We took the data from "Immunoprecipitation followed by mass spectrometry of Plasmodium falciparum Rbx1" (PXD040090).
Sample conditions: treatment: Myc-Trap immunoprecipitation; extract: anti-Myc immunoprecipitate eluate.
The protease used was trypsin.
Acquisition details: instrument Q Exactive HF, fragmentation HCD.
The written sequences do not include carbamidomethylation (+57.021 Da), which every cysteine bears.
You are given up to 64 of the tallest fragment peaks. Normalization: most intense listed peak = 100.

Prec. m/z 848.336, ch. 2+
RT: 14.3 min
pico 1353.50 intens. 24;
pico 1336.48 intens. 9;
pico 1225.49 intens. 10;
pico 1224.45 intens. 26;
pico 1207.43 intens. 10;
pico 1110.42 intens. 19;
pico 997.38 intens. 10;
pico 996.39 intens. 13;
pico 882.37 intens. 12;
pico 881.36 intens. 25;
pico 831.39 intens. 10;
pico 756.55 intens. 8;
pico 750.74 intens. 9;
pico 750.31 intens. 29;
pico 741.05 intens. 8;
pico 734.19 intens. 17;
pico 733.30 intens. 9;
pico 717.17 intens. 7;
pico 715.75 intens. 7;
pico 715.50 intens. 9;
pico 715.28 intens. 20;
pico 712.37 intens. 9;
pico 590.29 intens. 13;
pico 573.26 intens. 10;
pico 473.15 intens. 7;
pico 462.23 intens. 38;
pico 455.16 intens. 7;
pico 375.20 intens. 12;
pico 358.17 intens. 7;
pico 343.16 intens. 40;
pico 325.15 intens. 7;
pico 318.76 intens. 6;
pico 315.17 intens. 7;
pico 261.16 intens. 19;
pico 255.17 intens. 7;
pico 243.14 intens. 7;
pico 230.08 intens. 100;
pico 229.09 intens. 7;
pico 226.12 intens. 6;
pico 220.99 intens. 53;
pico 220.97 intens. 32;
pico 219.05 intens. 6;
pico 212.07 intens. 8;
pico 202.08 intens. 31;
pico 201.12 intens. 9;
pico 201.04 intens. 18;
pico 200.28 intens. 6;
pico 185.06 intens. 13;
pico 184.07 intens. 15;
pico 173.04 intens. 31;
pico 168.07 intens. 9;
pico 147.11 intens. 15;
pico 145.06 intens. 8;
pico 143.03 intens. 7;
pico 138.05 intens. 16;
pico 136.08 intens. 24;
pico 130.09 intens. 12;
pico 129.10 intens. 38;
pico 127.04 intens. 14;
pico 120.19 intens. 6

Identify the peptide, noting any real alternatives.
NDIENNDMCQSNNK
Est. probability: 0.99

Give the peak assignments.
y1-H2O (129.10) | y1-NH3 (130.09) | y1 (147.11) | a2 (202.08) | b2-H2O (212.07) | NN internal (229.09) | b2 (230.08) | IE internal (243.14) | y2 (261.16) | a3 (315.17) | b3-H2O (325.15) | b3 (343.16) | y3-NH3 (358.17) | y3 (375.20) | y4 (462.23) | y5-NH3 (573.26) | y5 (590.29) | y6-NH3 (733.30) | y6 (750.31) | y7 (881.36) | y8 (996.39) | y9 (1110.42) | y10-NH3 (1207.43) | y10 (1224.45) | y11-NH3 (1336.48) | y11 (1353.50)

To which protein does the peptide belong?
Uncharacterized protein (PF3D7_0706500, C0H4L6), residues 832 to 845.